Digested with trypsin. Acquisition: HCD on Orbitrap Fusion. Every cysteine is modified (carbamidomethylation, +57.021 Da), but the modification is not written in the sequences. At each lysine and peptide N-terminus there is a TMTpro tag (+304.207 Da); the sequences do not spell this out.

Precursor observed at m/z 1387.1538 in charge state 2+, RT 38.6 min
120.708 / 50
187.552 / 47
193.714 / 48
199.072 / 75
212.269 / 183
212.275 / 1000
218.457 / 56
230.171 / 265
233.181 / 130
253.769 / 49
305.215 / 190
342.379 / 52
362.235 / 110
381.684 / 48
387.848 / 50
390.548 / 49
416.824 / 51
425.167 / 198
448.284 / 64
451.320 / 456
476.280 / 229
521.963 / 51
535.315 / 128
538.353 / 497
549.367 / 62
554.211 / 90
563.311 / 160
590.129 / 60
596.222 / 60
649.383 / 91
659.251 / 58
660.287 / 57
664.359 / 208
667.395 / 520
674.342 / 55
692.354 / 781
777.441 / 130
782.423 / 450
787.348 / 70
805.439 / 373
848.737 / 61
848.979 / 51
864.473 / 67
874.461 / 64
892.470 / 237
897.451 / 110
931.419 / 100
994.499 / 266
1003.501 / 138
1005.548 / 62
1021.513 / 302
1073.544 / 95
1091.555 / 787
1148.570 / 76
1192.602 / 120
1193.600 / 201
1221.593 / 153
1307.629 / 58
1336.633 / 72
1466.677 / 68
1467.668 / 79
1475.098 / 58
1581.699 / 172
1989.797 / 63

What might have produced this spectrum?
GNSELSEAENMDTPPDDESK - 99%

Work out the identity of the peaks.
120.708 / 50 unknown
187.552 / 47 unknown
193.714 / 48 unknown
199.072 / 75 unknown
212.269 / 183 unknown
212.275 / 1000 unknown
218.457 / 56 unknown
230.171 / 265 unknown
233.181 / 130 unknown
253.769 / 49 unknown
305.215 / 190 tag ion
342.379 / 52 unknown
362.235 / 110 b1
381.684 / 48 unknown
387.848 / 50 unknown
390.548 / 49 unknown
416.824 / 51 unknown
425.167 / 198 internal PPDD
448.284 / 64 a2
451.320 / 456 y1
476.280 / 229 b2
521.963 / 51 unknown
535.315 / 128 a3
538.353 / 497 y2
549.367 / 62 unknown
554.211 / 90 internal PPDDE
563.311 / 160 b3
590.129 / 60 unknown
596.222 / 60 unknown
649.383 / 91 y3-H2O
659.251 / 58 unknown
660.287 / 57 unknown
664.359 / 208 a4
667.395 / 520 y3
674.342 / 55 b4-H2O
692.354 / 781 b4
777.441 / 130 a5
782.423 / 450 y4
787.348 / 70 unknown
805.439 / 373 b5
848.737 / 61 unknown
848.979 / 51 unknown
864.473 / 67 a6
874.461 / 64 b6-H2O
892.470 / 237 b6
897.451 / 110 y5
931.419 / 100 unknown
994.499 / 266 y6
1003.501 / 138 b7-H2O
1005.548 / 62 unknown
1021.513 / 302 b7
1073.544 / 95 y7-H2O
1091.555 / 787 y7
1148.570 / 76 unknown
1192.602 / 120 y8
1193.600 / 201 a9
1221.593 / 153 b9
1307.629 / 58 y9
1336.633 / 72 unknown
1466.677 / 68 b11
1467.668 / 79 b11 isotope
1475.098 / 58 unknown
1581.699 / 172 b12
1989.797 / 63 unknown

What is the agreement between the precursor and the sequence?
m/z calculated: 1387.1519. Resulting error: +1.4 ppm.